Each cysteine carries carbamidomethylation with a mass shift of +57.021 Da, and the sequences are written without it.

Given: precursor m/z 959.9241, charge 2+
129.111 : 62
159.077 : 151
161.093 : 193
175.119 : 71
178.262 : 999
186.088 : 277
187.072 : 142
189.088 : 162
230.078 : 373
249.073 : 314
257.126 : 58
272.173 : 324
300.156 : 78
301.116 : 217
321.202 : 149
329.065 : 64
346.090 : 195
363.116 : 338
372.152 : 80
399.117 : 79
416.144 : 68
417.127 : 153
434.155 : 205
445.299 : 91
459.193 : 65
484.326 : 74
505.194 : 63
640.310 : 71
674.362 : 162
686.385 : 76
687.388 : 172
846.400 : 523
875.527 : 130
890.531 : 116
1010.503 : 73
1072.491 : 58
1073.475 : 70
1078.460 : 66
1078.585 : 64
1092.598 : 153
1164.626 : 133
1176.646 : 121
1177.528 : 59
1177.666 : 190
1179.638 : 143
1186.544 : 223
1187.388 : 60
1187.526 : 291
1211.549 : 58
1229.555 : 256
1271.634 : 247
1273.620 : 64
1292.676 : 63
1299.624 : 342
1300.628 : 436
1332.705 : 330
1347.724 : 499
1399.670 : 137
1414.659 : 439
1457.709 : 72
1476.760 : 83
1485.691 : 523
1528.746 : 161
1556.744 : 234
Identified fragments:
1485.691,b14
846.400,b8
1414.659,b13
1300.628,b12 isotope
1299.624,b12
363.116,y3
249.073,y2
1229.555,y11
1271.634,a12
1556.744,b15
1186.544,b11
301.116,internal-AND
434.155,y4
346.090,y3-NH3
161.093,a2
189.088,b2
417.127,y4-NH3
1399.670,y13
372.152,internal-N[Deamidated]AAN
300.156,internal-LN[Deamidated]A
416.144,y4-H2O
505.194,y5
1211.549,y11-H2O
1072.491,b10
257.126,internal-AAN
Likeliest peptide: TSTDDGIRPENLN[Deamidated]AANDD (85%); TSTDDGIRPEN[Deamidated]LNAANDD (15%)
Calculated monoisotopic mass: 1917.8188 Da
Bond coverage: 11 of 17
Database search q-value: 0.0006
From protein: Hypothetical conserved protein (RHE_CH01551, Q2K9Y3)

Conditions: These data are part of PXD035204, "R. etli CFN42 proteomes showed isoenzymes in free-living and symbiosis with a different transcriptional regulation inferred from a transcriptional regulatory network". Biological source: Rhizobium etli CFN 42. The sample: strain: CFN42; material: bacteroids from root nodules; setting: symbiosis with Phaseolus vulgaris; time: 18 days post-inoculation. The proteins had been digested by trypsin. Fragmentation: HCD; instrument: LTQ.